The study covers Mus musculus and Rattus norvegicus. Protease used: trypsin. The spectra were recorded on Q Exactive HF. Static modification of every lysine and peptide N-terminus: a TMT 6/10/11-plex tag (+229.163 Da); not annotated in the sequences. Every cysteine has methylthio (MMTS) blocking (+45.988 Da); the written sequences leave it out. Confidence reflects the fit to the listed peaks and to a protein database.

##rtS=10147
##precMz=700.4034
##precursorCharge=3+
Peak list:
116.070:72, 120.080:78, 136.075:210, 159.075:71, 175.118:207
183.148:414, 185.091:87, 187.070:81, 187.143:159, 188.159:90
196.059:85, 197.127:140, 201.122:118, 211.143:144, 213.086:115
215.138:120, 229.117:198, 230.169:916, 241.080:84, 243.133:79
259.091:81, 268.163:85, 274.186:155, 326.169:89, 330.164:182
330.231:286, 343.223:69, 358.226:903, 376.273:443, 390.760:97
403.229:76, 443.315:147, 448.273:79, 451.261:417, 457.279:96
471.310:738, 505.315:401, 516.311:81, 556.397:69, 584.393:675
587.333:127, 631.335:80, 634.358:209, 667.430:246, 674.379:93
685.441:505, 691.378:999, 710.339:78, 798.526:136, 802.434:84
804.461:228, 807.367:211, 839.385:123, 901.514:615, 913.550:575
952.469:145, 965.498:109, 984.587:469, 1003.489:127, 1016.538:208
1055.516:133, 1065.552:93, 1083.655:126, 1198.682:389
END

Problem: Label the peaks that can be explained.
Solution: 159.075 [internal-DA-CO], 183.148 [internal-PL-CO], 185.091 [internal-DP-CO], 187.070 [internal-DA], 187.143 [internal-LT-CO], 197.127 [internal-LT-H2O], 201.122 [internal-LD-CO], 211.143 [internal-PL], 213.086 [internal-DP], 215.138 [internal-LT], 229.117 [internal-LD], 230.169 [tag ion], 241.080 [internal-EE-H2O], 259.091 [internal-EE], 268.163 [internal-PLG], 326.169 [internal-DPL], 330.164 [internal-TLD], 330.231 [a1+], 358.226 [b1+], 376.273 [y1+], 443.315 [a2+], 451.261 [y6++], 471.310 [b2+], 505.315 [y2+], 556.397 [a3+], 584.393 [b3+], 634.358 [y3+], 667.430 [b4-H2O+], 685.441 [b4+], 691.378 [y4+], 798.526 [b5+], 804.461 [y5+], 901.514 [y6+], 913.550 [b6+], 984.587 [b7+], 1016.538 [y7+], 1083.655 [b8+], 1198.682 [b9+]

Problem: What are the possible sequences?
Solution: QLLTLDAVDPLGEEK [secure]

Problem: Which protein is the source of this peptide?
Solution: BAG family molecular chaperone regulator 5 (Bag5, Q5QJC9, Rattus norvegicus), residues 405 to 419.